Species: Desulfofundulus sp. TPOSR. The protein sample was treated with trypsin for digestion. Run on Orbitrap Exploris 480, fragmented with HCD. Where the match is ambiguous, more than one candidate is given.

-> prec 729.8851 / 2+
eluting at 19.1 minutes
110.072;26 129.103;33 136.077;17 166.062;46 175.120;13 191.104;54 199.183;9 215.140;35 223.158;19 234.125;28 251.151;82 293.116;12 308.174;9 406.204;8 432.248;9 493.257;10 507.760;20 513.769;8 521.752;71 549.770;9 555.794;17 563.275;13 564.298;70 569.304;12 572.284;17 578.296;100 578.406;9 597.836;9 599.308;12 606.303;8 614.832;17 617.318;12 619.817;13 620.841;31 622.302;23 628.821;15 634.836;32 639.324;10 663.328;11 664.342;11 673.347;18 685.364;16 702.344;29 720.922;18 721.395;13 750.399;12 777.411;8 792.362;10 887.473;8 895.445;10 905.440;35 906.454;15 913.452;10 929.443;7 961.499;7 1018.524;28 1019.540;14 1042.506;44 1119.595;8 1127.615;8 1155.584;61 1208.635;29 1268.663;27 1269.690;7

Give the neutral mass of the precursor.
1457.756 Da. Working: subtract the proton mass 1.00728 from the m/z, then multiply by 2.

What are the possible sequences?
IHGGQEKYEIITA, 0.99

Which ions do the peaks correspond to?
immonium H at 110.072 | immonium Y at 136.077 | y2+ at 191.104 | IT internal at 215.140 | a2+ at 223.158 | b2+ at 251.151 | YE internal at 293.116 | b3+ at 308.174 | b5+ at 493.257 | b9++ at 521.752 | b10++ at 578.296 | b6+ at 622.302 | b11++ at 634.836 | y12-H2O++ at 664.342 | y12++ at 673.347 | b12++ at 685.364 | b7+ at 750.399 | b8-H2O+ at 895.445 | b8+ at 913.452 | b9+ at 1042.506 | b10+ at 1155.584 | y11+ at 1208.635 | b11+ at 1268.663

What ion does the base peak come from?
The ion b10++ accounts for m/z 578.296: the first 10 residues (IHGGQEKYEI), charge 2+.